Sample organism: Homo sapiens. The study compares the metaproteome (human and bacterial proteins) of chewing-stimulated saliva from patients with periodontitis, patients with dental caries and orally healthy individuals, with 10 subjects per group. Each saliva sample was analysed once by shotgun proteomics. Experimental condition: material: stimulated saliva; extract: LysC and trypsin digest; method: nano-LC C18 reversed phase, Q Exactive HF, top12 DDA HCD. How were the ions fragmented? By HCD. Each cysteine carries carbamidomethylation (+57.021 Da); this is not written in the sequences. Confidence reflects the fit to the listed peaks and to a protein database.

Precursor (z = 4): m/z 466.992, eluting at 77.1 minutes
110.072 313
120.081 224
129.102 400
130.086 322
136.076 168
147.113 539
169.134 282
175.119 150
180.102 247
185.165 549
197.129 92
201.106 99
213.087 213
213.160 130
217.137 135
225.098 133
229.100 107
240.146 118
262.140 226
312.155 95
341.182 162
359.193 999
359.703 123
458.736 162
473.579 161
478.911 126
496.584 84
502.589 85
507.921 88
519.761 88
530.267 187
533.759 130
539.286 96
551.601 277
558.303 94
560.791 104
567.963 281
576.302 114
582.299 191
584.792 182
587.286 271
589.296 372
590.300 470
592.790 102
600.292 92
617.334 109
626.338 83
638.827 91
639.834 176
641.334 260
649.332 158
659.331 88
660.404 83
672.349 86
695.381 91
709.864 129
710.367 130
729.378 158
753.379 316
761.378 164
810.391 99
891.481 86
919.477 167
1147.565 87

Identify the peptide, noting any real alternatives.
* VLM(+15.99)SHLGRPDGVPMPDK (0.99)

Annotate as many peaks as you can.
147.113 -> y1 +K, 262.140 -> y2 +D, 359.193 -> y3 +P, 180.102 -> y3^2+, 587.286 -> y5 +PM, 584.792 -> y11^2+, 641.334 -> y12^2+ +L, 709.864 -> y13^2+ +H, 473.579 -> y13^3+, 753.379 -> y14^2+ +S, 502.589 -> y14^3+, 551.601 -> y15^3+ +M(+15.99), 589.296 -> y16^3+ +L, 213.160 -> b2 +VL, 590.300 -> b11^2+, 639.834 -> b12^2+ +V, 129.102 -> y1-18, 130.086 -> y1-17, 341.182 -> y3-18, 185.165 -> a2, 169.134 -> internal VP-28, 197.129 -> internal VP, 201.106 -> internal PM-28, 213.087 -> internal PD, 225.098 -> internal SH, 229.100 -> internal PM, 110.072 -> imm. H, 710.367 -> y13^2+ 13C

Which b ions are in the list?
b2, b11 and b12.